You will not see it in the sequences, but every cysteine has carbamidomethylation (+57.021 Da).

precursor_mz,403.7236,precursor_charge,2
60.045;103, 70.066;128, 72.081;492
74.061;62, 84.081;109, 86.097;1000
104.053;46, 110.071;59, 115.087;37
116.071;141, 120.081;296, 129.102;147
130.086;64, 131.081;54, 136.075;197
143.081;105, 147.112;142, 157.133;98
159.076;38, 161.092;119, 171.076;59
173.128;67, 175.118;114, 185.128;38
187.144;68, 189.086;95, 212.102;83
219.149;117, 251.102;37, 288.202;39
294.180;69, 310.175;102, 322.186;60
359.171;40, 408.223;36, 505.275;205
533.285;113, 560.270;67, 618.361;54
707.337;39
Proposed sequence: STLPNFK
Estimated confidence: 99%
Monoisotopic mass: 805.4334 Da
Matched intensity: 57%
Bonds covered: 5 of 6
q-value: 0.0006
Protein's organism: Sparus aurata
Residues whose order the peaks leave open: S1-T2
Peak assignments:
a1: 60.05
imm. P: 70.07
imm. T: 74.06
imm. K-NH3: 84.08
imm. L/I: 86.10
imm. F: 120.08
y1-H2O: 129.10
y1-NH3: 130.09
y1: 147.11
a2: 161.09
b2-H2O: 171.08
b2: 189.09
int PN: 212.10
y2: 294.18
int PNF: 359.17
y3: 408.22
y4: 505.28
y5: 618.36

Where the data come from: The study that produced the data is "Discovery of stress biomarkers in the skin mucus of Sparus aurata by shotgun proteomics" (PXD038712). The sample derives from Sparus aurata. Sample conditions: material: skin mucus; treatment: hypoxia. Cleavage enzyme: trypsin. For these measurements the instrument was Q Exactive.